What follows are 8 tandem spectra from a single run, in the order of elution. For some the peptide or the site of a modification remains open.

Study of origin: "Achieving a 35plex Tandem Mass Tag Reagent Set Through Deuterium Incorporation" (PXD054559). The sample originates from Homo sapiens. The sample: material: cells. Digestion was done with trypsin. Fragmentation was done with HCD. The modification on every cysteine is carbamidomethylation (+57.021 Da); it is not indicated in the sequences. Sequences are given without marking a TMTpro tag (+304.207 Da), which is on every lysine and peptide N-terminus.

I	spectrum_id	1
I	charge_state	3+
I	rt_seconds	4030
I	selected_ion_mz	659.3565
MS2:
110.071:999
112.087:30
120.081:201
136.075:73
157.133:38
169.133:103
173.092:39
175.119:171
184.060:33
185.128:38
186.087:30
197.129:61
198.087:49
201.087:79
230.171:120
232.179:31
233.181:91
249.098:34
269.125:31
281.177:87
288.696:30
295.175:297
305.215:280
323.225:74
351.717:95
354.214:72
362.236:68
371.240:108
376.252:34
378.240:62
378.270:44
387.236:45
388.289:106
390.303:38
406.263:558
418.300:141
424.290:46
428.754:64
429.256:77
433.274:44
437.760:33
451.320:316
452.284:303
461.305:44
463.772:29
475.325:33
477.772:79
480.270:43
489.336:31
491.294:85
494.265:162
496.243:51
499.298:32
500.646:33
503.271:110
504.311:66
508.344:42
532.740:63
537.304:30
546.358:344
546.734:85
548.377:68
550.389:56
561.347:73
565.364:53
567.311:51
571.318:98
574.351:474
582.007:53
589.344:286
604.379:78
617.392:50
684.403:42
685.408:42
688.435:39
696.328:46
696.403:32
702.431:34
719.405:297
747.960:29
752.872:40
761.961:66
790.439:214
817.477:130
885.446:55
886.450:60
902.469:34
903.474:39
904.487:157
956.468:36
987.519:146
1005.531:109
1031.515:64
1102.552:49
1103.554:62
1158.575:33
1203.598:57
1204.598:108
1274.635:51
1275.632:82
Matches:
* FHLATAEW[+31.9898]IAEPVR | very likely
Precursor mass error: -0.6 ppm; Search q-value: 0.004; Order not fixed by the main ion series: A10-E11, P12-V13
Ions assigned:
  110.071 immonium H
  112.087 immonium R-NH3
  120.081 immonium F
  175.119 y1
  295.175 b2++
  305.215 whole tag
  351.717 b3++
  354.214 y3-NH3
  371.240 y3
  387.236 b4++
  424.290 a1
  428.754 b5-H2O++
  437.760 b5++
  452.284 b1
  561.347 a2
  571.318 y5
  589.344 b2
  684.403 y6
  702.431 b3
  885.446 y7-NH3
  886.450 y7-NH3 M+1
  902.469 y7
  903.474 y7 M+1
  1031.515 y8
  1102.552 y9
  1103.554 y9 M+1
  1203.598 y10
  1274.635 y11

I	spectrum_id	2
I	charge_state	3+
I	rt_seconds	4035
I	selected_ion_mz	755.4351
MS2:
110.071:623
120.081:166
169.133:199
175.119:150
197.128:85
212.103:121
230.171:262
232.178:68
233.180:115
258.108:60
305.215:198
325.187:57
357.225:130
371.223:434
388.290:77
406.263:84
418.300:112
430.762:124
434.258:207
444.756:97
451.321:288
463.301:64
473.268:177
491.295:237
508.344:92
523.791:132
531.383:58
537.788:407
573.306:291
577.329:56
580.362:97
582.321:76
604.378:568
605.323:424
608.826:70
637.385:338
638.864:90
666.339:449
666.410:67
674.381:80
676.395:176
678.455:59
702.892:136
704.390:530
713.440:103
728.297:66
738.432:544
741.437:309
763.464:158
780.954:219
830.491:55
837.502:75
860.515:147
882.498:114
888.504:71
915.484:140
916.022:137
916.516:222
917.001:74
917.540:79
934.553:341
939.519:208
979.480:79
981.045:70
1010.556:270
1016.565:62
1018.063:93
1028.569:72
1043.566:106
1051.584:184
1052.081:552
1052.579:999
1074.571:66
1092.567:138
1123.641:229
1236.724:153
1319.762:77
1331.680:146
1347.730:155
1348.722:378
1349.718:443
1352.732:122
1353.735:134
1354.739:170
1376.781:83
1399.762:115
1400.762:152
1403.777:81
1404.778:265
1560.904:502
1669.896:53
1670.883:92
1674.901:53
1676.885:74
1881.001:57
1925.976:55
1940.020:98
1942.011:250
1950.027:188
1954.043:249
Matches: no peptide assigned

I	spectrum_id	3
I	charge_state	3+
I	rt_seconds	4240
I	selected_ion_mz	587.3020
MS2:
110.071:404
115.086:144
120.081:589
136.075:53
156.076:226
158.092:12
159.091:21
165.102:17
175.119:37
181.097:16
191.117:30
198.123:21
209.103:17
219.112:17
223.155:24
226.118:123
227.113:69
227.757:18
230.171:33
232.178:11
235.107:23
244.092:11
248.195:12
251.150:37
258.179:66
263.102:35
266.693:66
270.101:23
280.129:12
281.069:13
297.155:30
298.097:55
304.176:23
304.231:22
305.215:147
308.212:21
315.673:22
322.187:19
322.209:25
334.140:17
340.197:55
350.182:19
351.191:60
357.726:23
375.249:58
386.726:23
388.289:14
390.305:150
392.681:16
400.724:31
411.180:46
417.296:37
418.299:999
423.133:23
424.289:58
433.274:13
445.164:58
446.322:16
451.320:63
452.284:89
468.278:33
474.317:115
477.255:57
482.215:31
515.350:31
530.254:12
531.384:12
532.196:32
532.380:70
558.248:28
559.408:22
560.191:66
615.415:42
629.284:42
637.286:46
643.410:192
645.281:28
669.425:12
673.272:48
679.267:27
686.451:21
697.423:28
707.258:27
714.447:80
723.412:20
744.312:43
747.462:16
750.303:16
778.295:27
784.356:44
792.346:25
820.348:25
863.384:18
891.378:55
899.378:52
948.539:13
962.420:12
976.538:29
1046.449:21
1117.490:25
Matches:
* LPQAFDFCHLAH | near certain
Precursor mass error: +0.3 ppm; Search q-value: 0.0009; Order not fixed by the main ion series: none
Ions assigned:
  110.071 immonium H
  120.081 immonium F
  156.076 y1
  191.117 internal AF-CO
  198.123 internal PQ-CO
  209.103 y2-H2O
  219.112 internal AF
  223.155 internal HL-CO
  226.118 internal PQ
  227.113 y2
  235.107 internal FD-CO
  251.150 internal HL
  263.102 internal FD
  270.101 internal CH-CO
  297.155 internal PQA
  298.097 internal CH
  305.215 whole tag
  322.187 y3-H2O
  334.140 internal AFD
  340.197 y3
  390.305 a1
  392.681 y6++
  411.180 internal CHL
  418.299 b1
  423.133 internal DFC
  445.164 internal FCH
  477.255 y4
  482.215 internal CHLA
  515.350 b2
  558.248 internal FCHL
  560.191 internal DFCH
  615.415 a3
  637.286 y5
  643.410 b3
  686.451 a4
  697.423 b4-NH3
  714.447 b4
  784.356 y6
  899.378 y7
  948.539 a6
  976.538 b6
  1046.449 y8
  1117.490 y9

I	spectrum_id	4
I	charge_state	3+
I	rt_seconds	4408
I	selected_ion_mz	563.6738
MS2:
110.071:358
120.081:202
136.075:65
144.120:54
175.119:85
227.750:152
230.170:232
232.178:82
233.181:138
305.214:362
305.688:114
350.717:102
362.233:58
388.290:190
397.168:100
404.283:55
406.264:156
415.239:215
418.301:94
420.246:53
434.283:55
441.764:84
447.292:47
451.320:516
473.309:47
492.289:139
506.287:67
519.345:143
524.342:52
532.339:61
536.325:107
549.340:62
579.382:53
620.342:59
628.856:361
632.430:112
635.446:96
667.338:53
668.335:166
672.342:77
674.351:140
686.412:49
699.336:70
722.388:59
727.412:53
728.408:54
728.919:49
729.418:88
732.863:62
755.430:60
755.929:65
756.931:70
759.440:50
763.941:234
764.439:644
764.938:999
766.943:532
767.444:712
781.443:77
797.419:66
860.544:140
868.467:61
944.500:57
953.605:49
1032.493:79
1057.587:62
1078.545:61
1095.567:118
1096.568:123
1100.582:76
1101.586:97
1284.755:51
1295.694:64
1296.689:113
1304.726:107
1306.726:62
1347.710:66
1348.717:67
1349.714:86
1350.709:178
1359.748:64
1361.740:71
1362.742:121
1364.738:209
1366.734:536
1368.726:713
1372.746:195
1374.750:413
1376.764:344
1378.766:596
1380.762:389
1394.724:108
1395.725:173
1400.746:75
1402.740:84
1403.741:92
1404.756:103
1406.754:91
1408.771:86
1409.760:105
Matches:
* TLLIDELNK, carrying a sodium ion in place of a proton (+21.982 Da) at an undetermined site | toss-up
Ions assigned:
  305.214 whole tag
  406.264 b1
  415.239 y4++
  451.320 y1
  519.345 b2
  632.430 b3
  860.544 b5
  944.500 y5
  1057.587 y6

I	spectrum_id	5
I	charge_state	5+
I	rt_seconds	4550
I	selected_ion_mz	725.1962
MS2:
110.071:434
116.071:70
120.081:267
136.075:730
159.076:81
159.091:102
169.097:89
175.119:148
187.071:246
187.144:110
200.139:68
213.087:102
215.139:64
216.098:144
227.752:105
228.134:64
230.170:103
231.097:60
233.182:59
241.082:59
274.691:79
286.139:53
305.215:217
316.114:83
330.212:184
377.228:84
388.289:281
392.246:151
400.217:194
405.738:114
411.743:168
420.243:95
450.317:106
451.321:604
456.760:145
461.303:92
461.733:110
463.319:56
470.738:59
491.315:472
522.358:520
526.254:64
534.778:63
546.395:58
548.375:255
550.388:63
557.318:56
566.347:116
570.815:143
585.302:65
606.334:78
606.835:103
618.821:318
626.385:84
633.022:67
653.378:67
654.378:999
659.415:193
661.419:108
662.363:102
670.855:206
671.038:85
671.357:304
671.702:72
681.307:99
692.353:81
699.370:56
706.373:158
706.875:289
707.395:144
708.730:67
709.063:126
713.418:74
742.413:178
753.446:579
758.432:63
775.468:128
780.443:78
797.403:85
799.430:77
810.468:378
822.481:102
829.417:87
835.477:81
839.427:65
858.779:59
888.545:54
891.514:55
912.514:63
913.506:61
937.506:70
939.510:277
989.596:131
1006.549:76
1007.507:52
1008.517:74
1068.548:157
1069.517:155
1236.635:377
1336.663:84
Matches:
* SVYVGEETNITLNDLKPAMDYHAK picked at isotope +1 | very likely
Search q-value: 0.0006; Order not fixed by the main ion series: T8-I10, L15-K16, P17-A18
Ions assigned:
  110.071 immonium H
  136.075 immonium Y
  159.076 internal GE-CO
  169.097 internal PA
  187.071 internal GE
  187.144 internal IT-CO
  200.139 internal NI-CO
  213.087 internal ET-H2O
  215.139 internal IT
  216.098 internal TN
  228.134 internal NI
  231.097 internal ET
  286.139 internal VGE
  305.215 whole tag
  316.114 internal GEE
  330.212 y3++
  392.246 b1
  411.743 y4++
  451.321 y1
  463.319 a2
  491.315 b2
  522.358 y2
  534.778 y6++
  546.395 internal LK
  618.821 y8++
  626.385 a3
  633.022 y11+++
  654.378 b3
  659.415 y3
  661.419 internal DLK
  671.038 y12+++
  708.730 y13+++
  709.063 y13+++ M+1
  742.413 y14+++
  753.446 b4
  775.468 internal NDLK
  810.468 b5
  822.481 y4
  891.514 y10++
  937.506 y5
  939.510 b6
  1068.548 b7
  1236.635 y8

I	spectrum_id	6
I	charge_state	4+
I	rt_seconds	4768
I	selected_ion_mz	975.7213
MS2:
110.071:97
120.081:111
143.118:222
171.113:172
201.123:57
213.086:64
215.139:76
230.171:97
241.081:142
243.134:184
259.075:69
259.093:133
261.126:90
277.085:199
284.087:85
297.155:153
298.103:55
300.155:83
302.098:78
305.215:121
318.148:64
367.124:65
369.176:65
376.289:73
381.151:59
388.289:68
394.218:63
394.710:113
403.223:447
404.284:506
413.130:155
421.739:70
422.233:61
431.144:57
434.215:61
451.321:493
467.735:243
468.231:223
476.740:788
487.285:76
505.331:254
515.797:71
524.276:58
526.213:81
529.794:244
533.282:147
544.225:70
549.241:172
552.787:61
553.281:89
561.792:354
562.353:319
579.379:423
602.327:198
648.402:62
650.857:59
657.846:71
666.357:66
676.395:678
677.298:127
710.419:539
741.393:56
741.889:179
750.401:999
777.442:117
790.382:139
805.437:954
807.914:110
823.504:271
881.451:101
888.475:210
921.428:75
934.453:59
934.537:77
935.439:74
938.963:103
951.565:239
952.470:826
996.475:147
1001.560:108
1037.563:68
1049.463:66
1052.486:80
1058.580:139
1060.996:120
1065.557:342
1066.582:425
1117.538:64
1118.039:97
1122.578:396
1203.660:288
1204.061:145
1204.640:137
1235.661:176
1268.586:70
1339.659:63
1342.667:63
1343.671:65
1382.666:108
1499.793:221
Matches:
* VTGNEM[+15.9949]LGLEEGDLEDDFDPAQHDQLMQK picked at isotope +1 | near certain
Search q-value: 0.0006; Order not fixed by the main ion series: E10-D13, P20-A21
Ions assigned:
  110.071 immonium H
  120.081 immonium F
  143.118 internal LG-CO
  171.113 internal LG
  213.086 internal DP
  215.139 internal LE-CO
  241.081 internal EE-H2O
  243.134 internal LE
  259.075 internal EM[+15.9949]-H2O
  259.093 internal EE
  261.126 internal M[+15.9949]L
  277.085 internal EM[+15.9949]
  284.087 internal EGD-H2O
  297.155 internal PAQ
  300.155 internal GLE
  302.098 internal EGD
  305.215 whole tag
  318.148 internal M[+15.9949]LG
  376.289 a1
  381.151 internal QHD
  404.284 b1
  431.144 internal EEGD
  434.215 internal PAQH
  451.321 y1
  505.331 b2
  549.241 internal PAQHD
  562.353 b3
  579.379 y2
  602.327 y7++
  648.402 a4
  657.846 y8-NH3++
  666.357 y8++
  676.395 b4
  677.298 internal PAQHDQ
  710.419 y3
  741.393 y10-H2O++
  741.889 y10-NH3++
  750.401 y10++
  777.442 a5
  805.437 b5
  807.914 y11++
  823.504 y4
  881.451 y12++
  888.475 b6-CH4SO
  934.537 y5-NH3
  935.439 b6-NH3
  938.963 y13++
  951.565 y5
  952.470 b6
  996.475 y14++
  1001.560 b7-CH4SO
  1037.563 a7
  1052.486 y15-NH3++
  1058.580 b8-CH4SO
  1060.996 y15++
  1065.557 b7
  1066.582 y6
  1117.538 y16++
  1118.039 y16++ M+1
  1122.578 b8
  1235.661 b9
  1499.793 y10

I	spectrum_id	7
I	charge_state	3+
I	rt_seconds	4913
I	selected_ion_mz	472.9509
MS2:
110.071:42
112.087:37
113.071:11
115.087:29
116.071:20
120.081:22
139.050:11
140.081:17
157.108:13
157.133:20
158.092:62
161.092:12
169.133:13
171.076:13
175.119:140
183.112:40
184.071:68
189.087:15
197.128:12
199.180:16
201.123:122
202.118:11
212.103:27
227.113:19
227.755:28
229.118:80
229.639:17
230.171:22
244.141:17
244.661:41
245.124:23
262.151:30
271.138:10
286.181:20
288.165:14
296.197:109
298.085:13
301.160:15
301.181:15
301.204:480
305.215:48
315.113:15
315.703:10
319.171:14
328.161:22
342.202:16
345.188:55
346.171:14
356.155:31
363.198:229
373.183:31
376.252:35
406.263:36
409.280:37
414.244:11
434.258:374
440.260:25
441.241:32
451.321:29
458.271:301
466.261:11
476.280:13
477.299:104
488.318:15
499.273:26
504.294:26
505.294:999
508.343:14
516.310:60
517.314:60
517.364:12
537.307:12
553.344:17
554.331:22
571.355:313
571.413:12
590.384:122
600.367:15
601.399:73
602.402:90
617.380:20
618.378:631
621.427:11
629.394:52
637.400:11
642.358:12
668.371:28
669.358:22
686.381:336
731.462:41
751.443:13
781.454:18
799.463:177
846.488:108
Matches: no confident match

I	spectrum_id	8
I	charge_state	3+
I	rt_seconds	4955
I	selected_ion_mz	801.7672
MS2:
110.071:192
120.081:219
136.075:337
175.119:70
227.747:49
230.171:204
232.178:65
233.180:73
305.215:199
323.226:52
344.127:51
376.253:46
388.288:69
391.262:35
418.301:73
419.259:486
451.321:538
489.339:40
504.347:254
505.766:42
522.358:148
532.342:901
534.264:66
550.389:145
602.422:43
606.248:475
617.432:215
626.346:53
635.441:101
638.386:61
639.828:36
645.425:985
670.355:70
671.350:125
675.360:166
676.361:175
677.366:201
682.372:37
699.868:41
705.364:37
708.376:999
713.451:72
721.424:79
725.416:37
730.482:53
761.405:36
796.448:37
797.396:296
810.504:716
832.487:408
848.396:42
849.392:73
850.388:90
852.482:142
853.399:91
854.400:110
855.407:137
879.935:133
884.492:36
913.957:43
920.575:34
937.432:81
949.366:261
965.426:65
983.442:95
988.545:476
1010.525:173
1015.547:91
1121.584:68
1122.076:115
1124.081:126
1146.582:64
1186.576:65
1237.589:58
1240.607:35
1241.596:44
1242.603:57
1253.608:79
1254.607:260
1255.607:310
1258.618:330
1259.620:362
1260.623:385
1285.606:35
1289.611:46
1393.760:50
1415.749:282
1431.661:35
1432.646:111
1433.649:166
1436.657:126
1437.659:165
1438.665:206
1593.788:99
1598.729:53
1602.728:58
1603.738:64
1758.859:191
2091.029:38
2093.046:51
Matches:
* NLIPMDPNGLSDPYVK with a sodium ion in place of a proton (+21.982 Da) (unlocalised) | very likely
Ions assigned:
  136.075 immonium Y
  305.215 whole tag
  344.127 internal PMD
  391.262 a1
  419.259 b1
  451.321 y1
  504.347 a2
  532.342 b2
  550.389 y2
  606.248 internal PNGLSD[+21.9819]
  617.432 a3
  645.425 b3
  699.868 y10-NH3++
  708.376 y10++
  713.451 y3
  810.504 y4
  879.935 y13++
  988.545 b6
  1415.749 y10
  1593.788 b12
  1758.859 y13